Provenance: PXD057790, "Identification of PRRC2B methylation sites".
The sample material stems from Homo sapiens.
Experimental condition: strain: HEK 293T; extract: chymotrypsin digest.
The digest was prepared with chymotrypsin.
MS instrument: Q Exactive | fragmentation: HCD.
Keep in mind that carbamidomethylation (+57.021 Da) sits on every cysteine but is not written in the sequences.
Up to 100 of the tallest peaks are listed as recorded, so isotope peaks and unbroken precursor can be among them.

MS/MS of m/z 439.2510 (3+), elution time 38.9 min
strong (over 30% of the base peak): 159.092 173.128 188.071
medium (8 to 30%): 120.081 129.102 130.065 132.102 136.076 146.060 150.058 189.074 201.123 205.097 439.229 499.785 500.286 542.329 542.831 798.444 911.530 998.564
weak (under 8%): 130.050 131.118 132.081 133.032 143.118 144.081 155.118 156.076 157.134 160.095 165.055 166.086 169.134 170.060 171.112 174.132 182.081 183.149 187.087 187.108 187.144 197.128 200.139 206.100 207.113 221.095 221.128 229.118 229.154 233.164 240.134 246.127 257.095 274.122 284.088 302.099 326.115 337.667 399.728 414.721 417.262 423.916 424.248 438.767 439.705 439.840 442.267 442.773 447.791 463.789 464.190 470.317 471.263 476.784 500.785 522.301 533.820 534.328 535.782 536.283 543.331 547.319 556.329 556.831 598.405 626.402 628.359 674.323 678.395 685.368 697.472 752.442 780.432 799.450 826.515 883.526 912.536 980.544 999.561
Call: TVIRKVEGDIW (confidence 0.99)
PTMs: none; Calculated mass: 1314.7296 Da; Protein match: Large ribosomal subunit protein mL49 (MRPL49, Q13405); Residues: 108-118; Species: Homo sapiens; Precursor neutral mass: 1314.731 Da; Peptide ends: one end was not made by the enzyme
Annotated peaks: 205.097 (y1 +W), 201.123 (b2 +TV), 598.405 (b5 +IRK), 697.472 (b6 +V), 826.515 (b7 +E), 883.526 (b8 +G), 442.267 (b8 2+), 998.564 (b9 +D), 499.785 (b9 2+), 556.329 (b10 2+ +I), 187.087 (y1-H2O), 414.721 (y7-H2O 2+), 980.544 (b9-H2O), 547.319 (b10-H2O 2+), 173.128 (a2), 284.088 (internal-EGD-H2O), 302.099 (internal-EGD), 159.092 (imm(W)), 160.095 (imm(W) isotope), 174.132 (a2 isotope), 206.100 (y1 isotope), 500.286 (b9 2+ isotope), 500.785 (b9 2+ 2nd isotope), 999.561 (b9 isotope)